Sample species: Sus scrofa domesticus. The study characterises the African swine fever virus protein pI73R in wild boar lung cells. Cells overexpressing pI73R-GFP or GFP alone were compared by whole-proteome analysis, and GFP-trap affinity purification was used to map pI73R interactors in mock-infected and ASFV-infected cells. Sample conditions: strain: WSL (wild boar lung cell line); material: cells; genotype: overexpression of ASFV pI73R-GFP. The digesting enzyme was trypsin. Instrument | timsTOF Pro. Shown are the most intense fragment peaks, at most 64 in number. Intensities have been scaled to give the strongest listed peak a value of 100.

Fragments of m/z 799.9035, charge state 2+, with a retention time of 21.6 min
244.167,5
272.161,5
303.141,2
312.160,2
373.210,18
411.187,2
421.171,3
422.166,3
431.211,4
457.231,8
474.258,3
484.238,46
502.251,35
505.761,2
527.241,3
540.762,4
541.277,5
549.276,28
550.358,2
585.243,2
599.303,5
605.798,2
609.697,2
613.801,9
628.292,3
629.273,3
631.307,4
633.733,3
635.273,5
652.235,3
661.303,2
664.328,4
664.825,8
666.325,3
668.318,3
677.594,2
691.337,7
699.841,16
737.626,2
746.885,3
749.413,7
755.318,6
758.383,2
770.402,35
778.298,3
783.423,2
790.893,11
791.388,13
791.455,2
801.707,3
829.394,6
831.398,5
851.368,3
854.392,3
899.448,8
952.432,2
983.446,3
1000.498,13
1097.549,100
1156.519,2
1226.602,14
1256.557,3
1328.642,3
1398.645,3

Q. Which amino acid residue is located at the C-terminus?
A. K, lysine.

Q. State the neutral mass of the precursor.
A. A neutral mass of 1597.792 Da follows from (m/z − 1.00728) × 2.

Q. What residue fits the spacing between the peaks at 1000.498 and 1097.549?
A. Peak-to-peak difference 97.051; matches proline (P), residue mass 97.053.

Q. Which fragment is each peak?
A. y2 +PK at 244.167; y7 at 770.402; y8 +E at 899.448; y9 +T at 1000.498; y10 +P at 1097.549; y10++ at 549.276; y11 +E at 1226.602; y11++ at 613.801; y12++ +T at 664.328; y13++ +A at 699.841; b3 +SLA at 272.161; b4 +T at 373.210; b5 +E at 502.251; b6 +P at 599.303; b8 +TE at 829.394; b12 at 1256.557; y10-NH3++ at 540.762; y13-NH3++ at 691.337; b5-H2O at 484.238; a5 at 474.258; precursor-H2O++ at 790.893; precursor-NH3++ at 791.388

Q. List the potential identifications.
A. SLATEPTEPNSEVPK [very strong]

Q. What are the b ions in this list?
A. b3, b4, b5, b6, b8 and b12.

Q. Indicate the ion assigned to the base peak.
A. The m/z 1097.549 peak is y10, meaning the last 10 residues (PTEPNSEVPK), charge 1+.

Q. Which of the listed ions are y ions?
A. y2, y7, y8, y9, y10, y11, y12 and y13.